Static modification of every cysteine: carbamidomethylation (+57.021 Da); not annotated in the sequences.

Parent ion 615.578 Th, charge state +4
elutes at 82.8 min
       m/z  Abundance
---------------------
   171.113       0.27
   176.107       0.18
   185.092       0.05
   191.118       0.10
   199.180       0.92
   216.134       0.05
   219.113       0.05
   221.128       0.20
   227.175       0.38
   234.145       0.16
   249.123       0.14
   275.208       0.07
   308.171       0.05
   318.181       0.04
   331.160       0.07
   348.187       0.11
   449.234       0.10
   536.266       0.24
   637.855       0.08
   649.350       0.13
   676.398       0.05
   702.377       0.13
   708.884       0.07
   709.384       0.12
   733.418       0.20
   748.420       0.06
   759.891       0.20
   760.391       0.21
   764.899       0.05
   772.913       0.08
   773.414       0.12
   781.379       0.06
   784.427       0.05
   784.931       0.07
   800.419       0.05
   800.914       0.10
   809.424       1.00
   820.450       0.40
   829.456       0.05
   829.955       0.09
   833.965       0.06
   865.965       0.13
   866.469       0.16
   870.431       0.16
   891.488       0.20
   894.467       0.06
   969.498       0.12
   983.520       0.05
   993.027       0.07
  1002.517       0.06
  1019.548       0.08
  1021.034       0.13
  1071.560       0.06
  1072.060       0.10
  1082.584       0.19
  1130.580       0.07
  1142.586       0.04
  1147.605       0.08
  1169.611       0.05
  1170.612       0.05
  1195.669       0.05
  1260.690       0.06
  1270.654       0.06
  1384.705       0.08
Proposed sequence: VAFTGSTEVGHLIQQASGSSNLKK
Confidence in the match: secure
Next best: none close
Mods: none | Share of listed intensity explained: 25% | Source protein: aldehyde dehydrogenase (NAD(+)) (LOC127367446, A0A8C4I7D7) | Protein positions: 295-318 | Taxon: Dicentrarchus labrax | Neutral mass: 2458.283 Da
Fragment ions:
mz,ion
171.11,b2
275.21,y2
308.17,internal GHL
318.18,b3
676.40,y6
733.42,y7
784.43,y15^2+
784.93,y15^2+ iso1
820.45,y8
833.97,y16^2+
891.49,y9
983.52,y19-H2O^2+
1002.52,y10-NH3
1019.55,y10
1021.03,y20^2+
1071.56,y21^2+
1072.06,y21^2+ iso1
1130.58,y11-NH3
1147.61,y11
1260.69,y12

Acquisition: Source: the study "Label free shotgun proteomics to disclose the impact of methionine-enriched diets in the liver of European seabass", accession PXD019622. Organism(s): Dicentrarchus labrax. Experimental condition: material: liver; time: 85 days of feeding. Digest: trypsin. Acquisition instrument: Q Exactive.